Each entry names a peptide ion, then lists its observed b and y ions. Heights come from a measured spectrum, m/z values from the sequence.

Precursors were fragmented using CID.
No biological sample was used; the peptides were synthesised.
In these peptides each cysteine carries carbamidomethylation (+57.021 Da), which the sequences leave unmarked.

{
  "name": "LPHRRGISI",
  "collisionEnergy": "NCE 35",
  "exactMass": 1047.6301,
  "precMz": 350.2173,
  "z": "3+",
  "ms2": [[110.071,1,"immonium H"],[132.102,3,"y1"],[211.144,4,"b2"],[219.134,2,"y2"],[252.656,1,"b4++"],[330.706,1,"b5++"],[332.218,1,"y3"],[351.224,1,"y6++"],[359.217,1,"b6++"],[389.239,1,"y4"],[415.759,8,"b7++"],[419.754,21,"y7++"],[459.275,36,"b8++"],[468.280,100,"y8++"],[545.341,1,"y5"],[701.442,1,"y6"]]
}

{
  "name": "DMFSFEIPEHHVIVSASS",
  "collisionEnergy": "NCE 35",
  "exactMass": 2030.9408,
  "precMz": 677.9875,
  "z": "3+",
  "ms2": [[193.082,1,"y2"],[247.075,5,"b2"],[264.119,1,"y3"],[351.151,1,"y4"],[394.143,4,"b3"],[400.219,1,"y8++"],[450.219,1,"y5"],[481.175,2,"b4"],[533.270,2,"y10++"],[563.304,2,"y6"],[581.796,5,"y11++"],[617.266,5,"b10++"],[628.244,11,"b5"],[638.338,5,"y12++"],[662.372,5,"y7"],[685.795,1,"b11++"],[702.859,3,"y13++"],[735.330,2,"b12++"],[757.286,3,"b6"],[776.394,6,"y14++"],[791.872,5,"b13++"],[799.431,1,"y8"],[819.910,8,"y15++"],[841.406,12,"b14++"],[870.370,4,"b7"],[884.922,22,"b15++"],[893.444,31,"y16++"],[920.440,45,"b16++"],[936.490,1,"y9"],[958.964,2,"y17++"],[963.956,100,"b17++"],[967.423,1,"b8"],[1065.532,1,"y10"],[1096.466,1,"b9"],[1162.585,1,"y11"],[1233.525,1,"b10"],[1469.652,1,"b12"],[1582.736,1,"b13"]]
}

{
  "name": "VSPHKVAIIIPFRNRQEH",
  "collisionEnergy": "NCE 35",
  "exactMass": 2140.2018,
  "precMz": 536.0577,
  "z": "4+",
  "ms2": [[156.077,13,"y1"],[183.776,1,"b5+++"],[187.108,16,"b2"],[190.431,1,"y4+++"],[207.093,1,"y3++"],[211.113,1,"b4++"],[216.799,1,"b6+++"],[228.446,2,"y5+++"],[240.478,5,"b7+++"],[275.161,2,"b5++"],[278.173,1,"b8+++"],[280.479,1,"y6+++"],[284.160,2,"b3"],[285.119,2,"y2"],[285.143,2,"y4++"],[315.868,3,"b9+++"],[324.695,5,"b6++"],[329.502,1,"y7+++"],[342.165,1,"y5++"],[353.562,2,"b10+++"],[360.214,10,"b7++"],[361.853,8,"y8+++"],[399.548,5,"y9+++"],[413.178,3,"y3"],[416.756,22,"b8++"],[421.219,4,"b4"],[434.936,7,"b12+++"],[437.242,18,"y10+++"],[473.298,63,"b9++"],[474.937,49,"y11+++"],[498.616,9,"y12+++"],[529.840,19,"b10++"],[542.276,51,"y8++"],[549.314,5,"b5"],[569.279,6,"y4"],[574.337,12,"y14+++"],[578.366,2,"b11++"],[598.818,58,"y9++"],[620.023,39,"y15+++"],[648.383,9,"b6"],[651.900,28,"b12++"],[655.360,100,"y10++"],[662.718,21,"b17+++"],[683.322,8,"y5"],[719.420,21,"b7"],[747.420,36,"y12++"],[786.972,1,"b14++"],[796.955,22,"y13++"],[832.504,5,"b8"],[839.423,2,"y6"],[861.002,20,"y14++"],[865.023,1,"b15++"],[929.532,3,"y15++"],[945.588,3,"b9"],[986.492,1,"y7"],[993.573,1,"b17++"],[1021.574,1,"y17++"],[1058.672,1,"b10"],[1155.725,1,"b11"]]
}

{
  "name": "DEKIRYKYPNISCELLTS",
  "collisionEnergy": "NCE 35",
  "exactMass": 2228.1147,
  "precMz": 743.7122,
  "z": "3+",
  "ms2": [[207.098,1,"y2"],[245.077,1,"b2"],[320.182,1,"y3"],[321.682,1,"b5++"],[373.172,1,"b3"],[403.214,1,"b6++"],[433.266,1,"y4"],[467.261,1,"b7++"],[486.256,1,"b4"],[548.793,2,"b8++"],[562.308,1,"y5"],[597.319,1,"b9++"],[642.357,1,"b5"],[654.341,2,"b10++"],[710.883,5,"b11++"],[712.858,4,"y12++"],[722.339,4,"y6"],[754.399,1,"b12++"],[805.420,1,"b6"],[809.371,1,"y7"],[834.414,3,"b13++"],[872.440,1,"y14++"],[898.935,10,"b14++"],[922.455,1,"y8"],[933.515,1,"b7"],[955.477,41,"b15++"],[993.030,1,"y16++"],[1012.019,100,"b16++"],[1036.498,1,"y9"],[1057.551,1,"y17++"],[1062.543,7,"b17++"],[1096.579,1,"b8"],[1133.551,1,"y10"],[1193.631,1,"b9"],[1296.614,1,"y11"],[1307.674,1,"b10"],[1420.758,1,"b11"],[1424.709,1,"y12"],[1507.790,1,"b12"],[1743.873,1,"y14"]]
}

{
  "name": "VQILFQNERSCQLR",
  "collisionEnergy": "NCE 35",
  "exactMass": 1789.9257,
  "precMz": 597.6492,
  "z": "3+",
  "ms2": [[175.119,1,"y1"],[228.134,11,"b2"],[288.203,1,"y2"],[332.166,1,"y5++"],[341.218,5,"b3"],[410.216,1,"y6++"],[416.262,1,"y3"],[454.302,2,"b4"],[474.738,1,"y7++"],[531.759,2,"y8++"],[564.812,2,"b9++"],[576.292,1,"y4"],[601.371,1,"b5"],[663.324,1,"y5"],[669.323,19,"y10++"],[725.865,38,"y11++"],[729.429,1,"b6"],[752.372,1,"b12++"],[782.407,100,"y12++"],[808.914,1,"b13++"],[819.425,1,"y6"],[843.472,1,"b7"],[846.436,3,"y13++"],[948.468,1,"y7"],[972.515,1,"b8"],[1503.737,1,"b12"]]
}

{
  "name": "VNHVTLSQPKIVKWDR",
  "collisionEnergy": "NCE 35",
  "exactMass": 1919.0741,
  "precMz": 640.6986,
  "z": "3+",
  "ms2": [[175.119,1,"y1"],[214.119,2,"b2"],[276.150,1,"b5++"],[290.146,2,"y2"],[302.664,1,"y4++"],[351.178,20,"b3"],[352.198,3,"y5++"],[376.208,1,"b7++"],[408.740,3,"y6++"],[440.238,1,"b8++"],[450.246,13,"b4"],[472.787,1,"y7++"],[476.225,5,"y3"],[488.764,1,"b9++"],[521.314,21,"y8++"],[551.294,3,"b5"],[552.812,2,"b10++"],[585.343,3,"y9++"],[604.320,7,"y4"],[609.354,6,"b11++"],[658.888,1,"b12++"],[664.378,3,"b6"],[685.401,12,"y11++"],[703.389,14,"y5"],[722.935,2,"b13++"],[735.925,100,"y12++"],[751.410,3,"b7"],[785.459,97,"y13++"],[815.975,1,"b14++"],[816.473,12,"y6"],[853.989,44,"y14++"],[873.489,23,"b15++"],[879.468,4,"b8"],[911.010,1,"y15++"],[944.568,2,"y7"],[976.521,1,"b9"],[1041.620,7,"y8"],[1104.616,1,"b10"],[1169.679,1,"y9"],[1217.700,1,"b11"],[1256.711,1,"y10"],[1316.769,1,"b12"],[1369.795,1,"y11"],[1470.843,1,"y12"]]
}

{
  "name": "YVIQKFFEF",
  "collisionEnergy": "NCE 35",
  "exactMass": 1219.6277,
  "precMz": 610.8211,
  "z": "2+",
  "ms2": [[263.139,48,"b2"],[295.129,7,"y2"],[359.184,1,"y5++"],[376.223,12,"b3"],[390.226,1,"b6++"],[423.213,1,"y6++"],[442.197,7,"y3"],[479.755,70,"y7++"],[504.282,12,"b4"],[528.282,38,"b8++"],[589.266,10,"y4"],[632.377,8,"b5"],[717.361,32,"y5"],[779.445,8,"b6"],[845.419,40,"y6"],[926.513,32,"b7"],[958.503,100,"y7"],[1055.556,46,"b8"],[1057.572,2,"y8"]]
}

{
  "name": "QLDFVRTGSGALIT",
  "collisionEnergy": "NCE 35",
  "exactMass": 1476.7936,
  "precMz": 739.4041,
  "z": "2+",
  "ms2": [[233.150,2,"y2"],[242.150,1,"b2"],[346.234,1,"y3"],[357.177,2,"b3"],[417.271,1,"y4"],[438.251,1,"y9++"],[459.246,1,"b8++"],[474.292,1,"y5"],[502.762,1,"b9++"],[504.245,1,"b4"],[531.272,1,"b10++"],[561.319,2,"y11++"],[561.324,2,"y6"],[566.791,11,"b11++"],[603.314,3,"b5"],[618.346,1,"y7"],[623.333,86,"b12++"],[675.375,1,"y13++"],[679.875,100,"b13++"],[719.393,3,"y8"],[759.415,5,"b6"],[860.462,2,"b7"],[875.495,11,"y9"],[917.484,2,"b8"],[974.563,4,"y10"],[1004.516,4,"b9"],[1061.537,1,"b10"],[1121.631,2,"y11"],[1132.575,9,"b11"],[1236.658,5,"y12"],[1245.659,13,"b12"],[1349.742,1,"y13"],[1358.743,1,"b13"]]
}

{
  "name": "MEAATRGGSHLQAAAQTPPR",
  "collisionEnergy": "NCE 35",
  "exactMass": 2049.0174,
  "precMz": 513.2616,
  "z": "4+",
  "ms2": [[175.119,4,"y1"],[185.116,9,"y3++"],[235.640,4,"y4++"],[261.090,34,"b2"],[272.172,8,"y2"],[299.669,5,"y5++"],[330.660,2,"b6++"],[332.127,5,"b3"],[333.487,2,"b10+++"],[335.188,2,"y6++"],[359.171,1,"b7++"],[369.224,100,"y3"],[371.182,3,"b11+++"],[387.682,1,"b8++"],[397.219,4,"y11+++"],[403.165,3,"b4"],[413.868,20,"b12+++"],[426.230,5,"y12+++"],[431.198,2,"b9++"],[437.547,30,"b13+++"],[445.237,3,"y13+++"],[461.226,68,"b14+++"],[470.254,60,"y9++"],[470.272,60,"y4"],[484.905,44,"b15+++"],[499.727,10,"b10++"],[504.212,25,"b5"],[516.278,1,"y15+++"],[526.796,2,"y10++"],[527.591,59,"b16+++"],[549.961,19,"y16+++"],[556.269,20,"b11++"],[561.274,59,"b17+++"],[573.640,12,"y17+++"],[593.625,2,"b18+++"],[595.325,1,"y11++"],[620.299,10,"b12++"],[625.976,4,"b19+++"],[640.333,95,"y19+++"],[655.817,24,"b13++"],[660.313,2,"b6"],[667.352,2,"y13++"],[669.368,11,"y6"],[691.336,69,"b14++"],[695.863,4,"y14++"],[717.335,2,"b7"],[726.854,79,"b15++"],[740.405,2,"y7"],[774.356,1,"b8"],[790.884,69,"b16++"],[811.442,4,"y8"],[824.437,1,"y16++"],[841.407,12,"b17++"],[859.956,1,"y17++"],[861.388,1,"b9"],[889.934,1,"b18++"],[938.460,1,"b19++"],[939.501,1,"y9"],[998.447,1,"b10"],[1052.585,1,"y10"],[1111.531,1,"b11"]]
}

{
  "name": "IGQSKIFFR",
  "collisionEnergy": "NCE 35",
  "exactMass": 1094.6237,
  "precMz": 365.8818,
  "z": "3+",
  "ms2": [[161.597,1,"y2++"],[171.113,6,"b2"],[175.119,1,"y1"],[235.132,2,"y3++"],[257.653,1,"b5++"],[291.674,5,"y4++"],[299.171,2,"b3"],[314.195,3,"b6++"],[322.187,4,"y2"],[355.721,1,"y5++"],[386.203,1,"b4"],[387.729,1,"b7++"],[399.237,6,"y6++"],[461.263,1,"b8++"],[463.266,19,"y7++"],[469.256,9,"y3"],[491.777,100,"y8++"],[514.298,4,"b5"],[582.340,2,"y4"],[627.382,1,"b6"],[710.435,1,"y5"],[774.451,1,"b7"],[797.467,1,"y6"]]
}